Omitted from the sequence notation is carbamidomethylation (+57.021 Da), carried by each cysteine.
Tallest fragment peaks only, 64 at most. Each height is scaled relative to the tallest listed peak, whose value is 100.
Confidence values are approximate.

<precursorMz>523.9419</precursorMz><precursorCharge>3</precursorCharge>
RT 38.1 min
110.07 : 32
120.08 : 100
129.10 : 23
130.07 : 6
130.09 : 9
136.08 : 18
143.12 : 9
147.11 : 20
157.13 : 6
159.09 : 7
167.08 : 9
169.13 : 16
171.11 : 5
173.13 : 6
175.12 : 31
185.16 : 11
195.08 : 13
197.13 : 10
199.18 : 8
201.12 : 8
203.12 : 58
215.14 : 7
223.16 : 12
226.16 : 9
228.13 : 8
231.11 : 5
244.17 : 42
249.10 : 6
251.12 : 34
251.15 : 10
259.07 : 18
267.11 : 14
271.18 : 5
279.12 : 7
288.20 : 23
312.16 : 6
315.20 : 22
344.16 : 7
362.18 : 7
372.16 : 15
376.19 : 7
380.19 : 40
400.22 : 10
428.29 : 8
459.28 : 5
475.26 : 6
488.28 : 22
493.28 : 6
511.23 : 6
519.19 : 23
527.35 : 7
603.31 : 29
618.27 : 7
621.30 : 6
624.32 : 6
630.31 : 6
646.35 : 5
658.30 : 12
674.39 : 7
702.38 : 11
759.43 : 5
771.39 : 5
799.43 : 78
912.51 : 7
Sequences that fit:
  FMLEHIPVDAELR 0.99
PTMs: none
Chemical formula: C71H112N18O20S
Explained intensity: 56%
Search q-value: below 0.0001
Observed mass: 1568.804 Da
Order not fixed by the main ion series: F1-M2, L3-H5, A10-E11
Annotated peaks: immonium H 110.07, immonium F 120.08, int. PV-CO 169.13, y1 175.12, int. PV 197.13, int. HI-CO 223.16, int. EH-H2O 249.10, a2 251.12, int. HI 251.15, int. EH 267.11, y2-NH3 271.18, b2 279.12, y2 288.20, int. PVD 312.16, int. LEH-H2O 362.18, int. LEH 380.19, y7++ 400.22, y4 488.28, int. LEHI 493.28, int. MLEH 511.23, y5 603.31, a5 630.31, y11++ 646.35, b5 658.30, y6 702.38, b6 771.39, y7 799.43, y8 912.51

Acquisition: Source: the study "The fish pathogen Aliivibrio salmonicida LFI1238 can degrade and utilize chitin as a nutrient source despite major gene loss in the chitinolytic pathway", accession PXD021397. Taxon: Aliivibrio salmonicida LFI1238. The peptides come from proteins digested with trypsin. Data were collected with HCD fragmentation on Q Exactive.